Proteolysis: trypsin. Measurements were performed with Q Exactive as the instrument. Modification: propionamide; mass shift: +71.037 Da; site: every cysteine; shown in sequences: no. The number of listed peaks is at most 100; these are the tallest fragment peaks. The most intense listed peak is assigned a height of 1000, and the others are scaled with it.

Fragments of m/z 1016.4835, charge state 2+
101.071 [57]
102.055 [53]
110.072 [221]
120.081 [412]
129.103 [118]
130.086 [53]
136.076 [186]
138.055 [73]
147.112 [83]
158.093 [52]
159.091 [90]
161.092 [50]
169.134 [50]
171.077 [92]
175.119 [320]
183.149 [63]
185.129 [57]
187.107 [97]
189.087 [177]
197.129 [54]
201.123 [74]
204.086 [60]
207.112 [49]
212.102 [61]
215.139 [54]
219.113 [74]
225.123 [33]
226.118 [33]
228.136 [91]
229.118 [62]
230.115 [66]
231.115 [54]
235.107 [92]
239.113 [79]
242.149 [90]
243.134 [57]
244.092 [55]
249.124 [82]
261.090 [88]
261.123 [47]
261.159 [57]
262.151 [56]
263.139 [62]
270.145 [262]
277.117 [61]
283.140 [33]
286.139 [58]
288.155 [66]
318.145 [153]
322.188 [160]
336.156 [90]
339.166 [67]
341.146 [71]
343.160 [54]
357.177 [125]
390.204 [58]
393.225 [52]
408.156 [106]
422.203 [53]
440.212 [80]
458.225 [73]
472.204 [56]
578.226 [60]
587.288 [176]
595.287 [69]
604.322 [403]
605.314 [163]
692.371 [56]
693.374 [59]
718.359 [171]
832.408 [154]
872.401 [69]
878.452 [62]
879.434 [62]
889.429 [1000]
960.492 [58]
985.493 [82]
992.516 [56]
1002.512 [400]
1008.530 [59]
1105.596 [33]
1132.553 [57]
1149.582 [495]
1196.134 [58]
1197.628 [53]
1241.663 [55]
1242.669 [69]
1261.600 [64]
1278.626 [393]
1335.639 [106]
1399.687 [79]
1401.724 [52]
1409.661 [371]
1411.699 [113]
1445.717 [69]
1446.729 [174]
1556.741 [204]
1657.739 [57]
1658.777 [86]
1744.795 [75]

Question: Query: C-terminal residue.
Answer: That is arginine (R).

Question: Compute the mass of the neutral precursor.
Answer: 2030.952 Da. Working: subtract the proton mass 1.00728 from the m/z, then multiply by 2.

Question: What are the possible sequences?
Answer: TSVSTFMEFIGNNPNAFR, confident, 99%

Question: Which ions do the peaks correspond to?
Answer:
102.06 E immonium
120.08 F immonium
158.09 y1-NH3+
161.09 a2+
171.08 b2-H2O+
175.12 y1+
187.11 int SV
189.09 b2+
212.10 int NP
219.11 int AF
231.12 int TF-H2O
249.12 int TF
261.09 int ME
261.16 int FI
270.15 b3-H2O+
277.12 int EF
283.14 int PNA
288.16 b3+
318.15 int STF-H2O
322.19 y2+
336.16 int STF
357.18 b4-H2O+
390.20 int EFI
393.23 y3+
408.16 int FME
458.23 b5-H2O+
587.29 y5-NH3+
604.32 y5+
718.36 y6+
832.41 y7+
872.40 y8-NH3+
889.43 y8+
985.49 y9-NH3+
1002.51 y9+
1132.55 y10-NH3+
1149.58 y10+
1261.60 y11-NH3+
1278.63 y11+
1409.66 y12+
1556.74 y13+

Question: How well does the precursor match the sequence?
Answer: With a calculated m/z of 1016.4833, the error comes to +0.2 ppm.

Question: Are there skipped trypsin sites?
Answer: Missed sites: 0.

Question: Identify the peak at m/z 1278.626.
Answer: m/z: 1278.626 | Ion: y11+ | Description: the last 11 residues (EFIGNNPNAFR), charge 1+

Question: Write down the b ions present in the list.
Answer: b2 and b3.